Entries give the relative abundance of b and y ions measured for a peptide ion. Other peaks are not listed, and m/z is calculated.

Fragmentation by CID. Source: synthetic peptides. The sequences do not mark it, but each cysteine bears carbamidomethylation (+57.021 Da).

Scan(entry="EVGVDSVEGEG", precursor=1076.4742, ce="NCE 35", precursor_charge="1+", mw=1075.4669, data={
    391.146: (2, "y4"),
    490.214: (2, "y5"),
    500.235: (3, "b5"),
    577.246: (4, "y6"),
    587.267: (9, "b6"),
    686.336: (23, "b7"),
    692.273: (6, "y7"),
    791.342: (3, "y8"),
    815.378: (31, "b8"),
    848.363: (20, "y9"),
    872.400: (15, "b9"),
    947.432: (2, "y10"),
    1001.442: (100, "b10")
})

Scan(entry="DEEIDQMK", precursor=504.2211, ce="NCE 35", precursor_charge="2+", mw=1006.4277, data={
    147.113: (2, "y1"),
    245.077: (48, "b2"),
    261.123: (2, "y4++"),
    278.153: (7, "y2"),
    374.119: (38, "b3"),
    382.186: (3, "y6++"),
    406.212: (19, "y3"),
    446.708: (8, "y7++"),
    487.203: (59, "b4"),
    521.239: (58, "y4"),
    602.230: (7, "b5"),
    634.323: (59, "y5"),
    730.289: (7, "b6"),
    763.365: (100, "y6"),
    861.329: (9, "b7")
})

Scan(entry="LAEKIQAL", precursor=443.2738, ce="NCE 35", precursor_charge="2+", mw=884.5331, data={
    132.102: (6, "y1"),
    185.128: (36, "b2"),
    203.139: (17, "y2"),
    314.171: (11, "b3"),
    331.198: (5, "y3"),
    342.208: (4, "b6++"),
    351.213: (1, "y6++"),
    377.727: (40, "b7++"),
    386.732: (6, "y7++"),
    555.350: (8, "b5"),
    572.377: (14, "y5"),
    683.409: (37, "b6"),
    701.419: (100, "y6"),
    754.446: (37, "b7"),
    772.456: (19, "y7")
})

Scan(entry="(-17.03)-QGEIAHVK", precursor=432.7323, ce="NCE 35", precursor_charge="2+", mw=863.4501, data={
    147.113: (7, "y1"),
    169.061: (2, "b2"),
    246.181: (17, "y2"),
    284.184: (7, "y5++"),
    298.103: (14, "b3"),
    348.706: (1, "y6++"),
    377.216: (2, "y7++"),
    383.240: (62, "y3"),
    411.187: (21, "b4"),
    454.277: (100, "y4"),
    482.225: (5, "b5"),
    567.361: (16, "y5"),
    619.283: (21, "b6"),
    718.352: (21, "b7")
})

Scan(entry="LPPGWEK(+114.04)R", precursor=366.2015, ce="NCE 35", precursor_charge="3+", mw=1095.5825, data={
    175.119: (1, "y1"),
    209.132: (1, "y2++"),
    211.144: (11, "b2"),
    395.204: (1, "y5++"),
    417.257: (6, "y2"),
    443.730: (100, "y6++"),
    492.257: (50, "y7++"),
    546.299: (1, "y3"),
    551.298: (2, "b5")
})

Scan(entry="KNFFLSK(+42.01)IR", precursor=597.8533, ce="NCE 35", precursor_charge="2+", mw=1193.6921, data={
    175.119: (2, "y1"),
    243.145: (6, "b2"),
    288.203: (4, "y2"),
    390.214: (6, "b3"),
    458.309: (9, "y3"),
    476.784: (1, "y7++"),
    533.806: (1, "y8++"),
    537.282: (6, "b4"),
    545.341: (42, "y4"),
    650.366: (9, "b5"),
    658.425: (41, "y5"),
    737.398: (2, "b6"),
    805.493: (52, "y6"),
    907.504: (4, "b7"),
    952.561: (58, "y7"),
    1020.588: (7, "b8"),
    1066.604: (100, "y8")
})

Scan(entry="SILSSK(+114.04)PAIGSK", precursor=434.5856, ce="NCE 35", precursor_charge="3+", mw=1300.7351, data={
    201.123: (15, "b2"),
    202.629: (1, "y4++"),
    286.674: (10, "y6++"),
    291.166: (3, "y3"),
    314.207: (3, "b3"),
    365.708: (7, "b6++"),
    401.239: (2, "b4"),
    404.250: (2, "y4"),
    407.743: (2, "y7++"),
    451.259: (5, "y8++"),
    475.287: (1, "y5"),
    494.775: (18, "y9++"),
    551.317: (100, "y10++"),
    572.340: (16, "y6"),
    730.409: (2, "b6")
})

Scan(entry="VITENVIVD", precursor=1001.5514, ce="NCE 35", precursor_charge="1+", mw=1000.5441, data={
    557.293: (12, "b5"),
    656.361: (57, "b6"),
    769.445: (64, "b7"),
    789.399: (3, "y7"),
    868.514: (100, "b8")
})

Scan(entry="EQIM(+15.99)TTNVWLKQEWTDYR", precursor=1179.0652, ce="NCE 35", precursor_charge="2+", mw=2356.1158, data={
    338.182: (28, "y2"),
    554.257: (11, "y4"),
    740.336: (39, "y5"),
    869.379: (44, "y6"),
    869.931: (17, "y13++"),
    920.455: (11, "y14++"),
    933.435: (6, "b8"),
    993.973: (11, "y15++"),
    997.437: (72, "y7"),
    1050.515: (22, "y16++"),
    1114.544: (28, "y17++"),
    1119.514: (17, "b9"),
    1125.532: (83, "y8"),
    1232.598: (17, "b10"),
    1238.616: (61, "y9"),
    1424.696: (100, "y10"),
    1523.764: (22, "y11"),
    1617.794: (11, "b13"),
    1637.807: (17, "y12"),
    1738.855: (11, "y13"),
    1839.902: (11, "y14")
})

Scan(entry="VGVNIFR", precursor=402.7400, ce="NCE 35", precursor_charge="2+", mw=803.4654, data={
    157.097: (19, "b2"),
    175.119: (15, "y1"),
    256.166: (18, "b3"),
    322.187: (57, "y2"),
    324.695: (51, "y5++"),
    353.206: (9, "y6++"),
    370.208: (10, "b4"),
    435.271: (25, "y3"),
    483.293: (15, "b5"),
    549.314: (100, "y4"),
    630.361: (4, "b6"),
    648.383: (43, "y5"),
    705.404: (54, "y6")
})

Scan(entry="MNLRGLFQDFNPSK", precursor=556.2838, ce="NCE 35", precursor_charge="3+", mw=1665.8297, data={
    234.145: (2, "y2"),
    246.091: (10, "b2"),
    296.658: (5, "y5++"),
    331.198: (20, "y3"),
    343.194: (3, "b6++"),
    354.172: (2, "y6++"),
    359.175: (2, "b3"),
    416.729: (14, "b7++"),
    418.201: (21, "y7++"),
    445.241: (15, "y4"),
    480.758: (21, "b8++"),
    491.735: (25, "y8++"),
    515.276: (5, "b4"),
    538.271: (50, "b9++"),
    548.277: (15, "y9++"),
    572.297: (2, "b5"),
    576.788: (2, "y10++"),
    592.309: (35, "y5"),
    611.805: (7, "b10++"),
    654.838: (19, "y11++"),
    668.827: (13, "b11++"),
    685.381: (29, "b6"),
    707.336: (88, "y6"),
    711.380: (71, "y12++"),
    717.353: (3, "b12++"),
    760.869: (11, "b13++"),
    768.402: (100, "y13++"),
    832.450: (26, "b7"),
    835.394: (34, "y7"),
    960.508: (3, "b8"),
    982.463: (7, "y8")
})

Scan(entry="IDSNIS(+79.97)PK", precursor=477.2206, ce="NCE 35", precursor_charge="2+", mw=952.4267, data={
    147.113: (2, "y1"),
    229.118: (43, "b2"),
    244.166: (15, "y2"),
    262.628: (2, "y4++"),
    316.150: (4, "b3"),
    363.165: (1, "y6++"),
    411.164: (51, "y3"),
    420.679: (7, "y7++"),
    430.193: (9, "b4"),
    524.248: (9, "y4"),
    543.277: (18, "b5"),
    638.291: (8, "y5"),
    710.276: (3, "b6"),
    725.323: (100, "y6"),
    807.328: (2, "b7"),
    840.350: (32, "y7")
})